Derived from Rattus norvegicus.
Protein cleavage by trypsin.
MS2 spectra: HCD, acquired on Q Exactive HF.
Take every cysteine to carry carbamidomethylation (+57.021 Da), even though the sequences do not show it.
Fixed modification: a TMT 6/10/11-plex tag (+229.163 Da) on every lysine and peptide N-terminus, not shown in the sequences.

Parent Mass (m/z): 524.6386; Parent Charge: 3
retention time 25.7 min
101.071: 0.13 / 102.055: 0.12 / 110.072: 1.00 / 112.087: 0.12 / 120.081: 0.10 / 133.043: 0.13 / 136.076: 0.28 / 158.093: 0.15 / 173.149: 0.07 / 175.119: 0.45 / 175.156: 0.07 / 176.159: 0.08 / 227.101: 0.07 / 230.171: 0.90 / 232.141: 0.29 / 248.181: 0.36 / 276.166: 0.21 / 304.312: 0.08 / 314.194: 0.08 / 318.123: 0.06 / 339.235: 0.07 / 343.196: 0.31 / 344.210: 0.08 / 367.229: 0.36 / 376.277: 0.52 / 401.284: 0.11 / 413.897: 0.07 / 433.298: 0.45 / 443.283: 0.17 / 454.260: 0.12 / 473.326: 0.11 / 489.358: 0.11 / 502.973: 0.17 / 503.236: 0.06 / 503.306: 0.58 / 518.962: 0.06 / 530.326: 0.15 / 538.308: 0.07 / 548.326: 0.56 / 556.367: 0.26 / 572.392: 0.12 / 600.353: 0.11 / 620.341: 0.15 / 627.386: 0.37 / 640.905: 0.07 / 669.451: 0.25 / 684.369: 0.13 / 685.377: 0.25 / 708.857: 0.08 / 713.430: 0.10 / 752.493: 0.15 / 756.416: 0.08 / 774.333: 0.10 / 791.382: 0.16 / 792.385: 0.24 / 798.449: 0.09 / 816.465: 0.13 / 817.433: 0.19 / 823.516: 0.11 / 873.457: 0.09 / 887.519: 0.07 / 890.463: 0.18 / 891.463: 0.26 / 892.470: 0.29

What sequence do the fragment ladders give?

The precursor has m/z 524.6386 and charge 3+, which gives a neutral mass of 1570.894 Da.

y ions: C-terminus first, starting mass water plus a proton (19.018):
y1 376.277: +357.259 = K(+229.16)
y2 433.298: +57.021 = G
y3 548.326: +115.028 = D
y5 756.416: +208.090 = a gap that fits A + H (order open)
Delta mass, final y ion to intact peptide (MH+): 815.49 = a gap, not read here

b ladder from the N-terminus, baseline proton = 1.007:
b1 344.210: +343.203 = N with the terminal +229.16
b2 443.283: +99.073 = V
b3 556.367: +113.084 = L/I
b4 669.451: +113.084 = L/I
b6 887.519: +218.068 = a gap that fits A + M(+15.99), or M + S (order open)

Joining the ladders at b 669.451 and y 756.416: 147.04 = M(+15.99)
Joining the ladders at b 887.519 and y 756.416: 71.03 = A
Joining the ladders at b 887.519 and y 548.326: 137.06 = H

The matching peptide is NVILM(ox)AHDGK; 1570.891 Da is its calculated mass. The steps do not tell L from I, so the letters chosen there are not shown by the ladders.

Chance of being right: 99%
Peak identities: Imm-H at 110.072, whole tag at 230.171, parent-CH4SO^3+ at 503.306, y3 at 548.326, y1 at 376.277, y2 at 433.298, y4^2+ at 343.196, b3 at 556.367, b4 at 669.451, b2 at 443.283, b5-CH4SO at 752.493, y5 at 756.416, b1 at 344.210, b6 at 887.519, parent-NH3^3+ at 518.962